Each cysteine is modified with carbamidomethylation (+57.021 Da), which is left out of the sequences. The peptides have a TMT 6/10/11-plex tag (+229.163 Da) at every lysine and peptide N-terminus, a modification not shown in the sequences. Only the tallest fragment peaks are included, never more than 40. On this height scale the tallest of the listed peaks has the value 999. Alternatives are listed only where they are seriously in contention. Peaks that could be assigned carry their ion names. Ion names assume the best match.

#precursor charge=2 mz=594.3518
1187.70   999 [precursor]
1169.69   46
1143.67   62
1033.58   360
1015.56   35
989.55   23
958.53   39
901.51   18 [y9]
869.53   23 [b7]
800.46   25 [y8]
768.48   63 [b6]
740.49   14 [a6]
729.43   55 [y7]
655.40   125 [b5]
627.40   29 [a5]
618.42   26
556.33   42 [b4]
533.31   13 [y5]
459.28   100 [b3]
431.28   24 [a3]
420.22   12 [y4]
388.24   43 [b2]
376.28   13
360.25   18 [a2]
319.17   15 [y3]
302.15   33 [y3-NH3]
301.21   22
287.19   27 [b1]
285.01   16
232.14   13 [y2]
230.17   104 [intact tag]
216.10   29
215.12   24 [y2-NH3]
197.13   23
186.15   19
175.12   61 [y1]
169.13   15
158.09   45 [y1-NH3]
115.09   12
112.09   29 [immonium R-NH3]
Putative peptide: GTAPVLTSGR [99%]
Modified residues: only the fixed ones
Calculated mass: 1186.6873 Da
Bonds covered: 9 of 9
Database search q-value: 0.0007
From protein: Phosphoenolpyruvate synthase (ppsA, Q0KA33)
Residues: 357-366
Order not shown by the fragments: none

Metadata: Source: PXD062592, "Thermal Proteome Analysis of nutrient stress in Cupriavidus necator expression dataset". Sample: Cupriavidus necator H16. The sample: strain: H16; material: cells. The protein sample was treated with trypsin for digestion. These spectra were measured on Q Exactive. Fragments with a clear isotope pattern were recalculated as singly charged ions.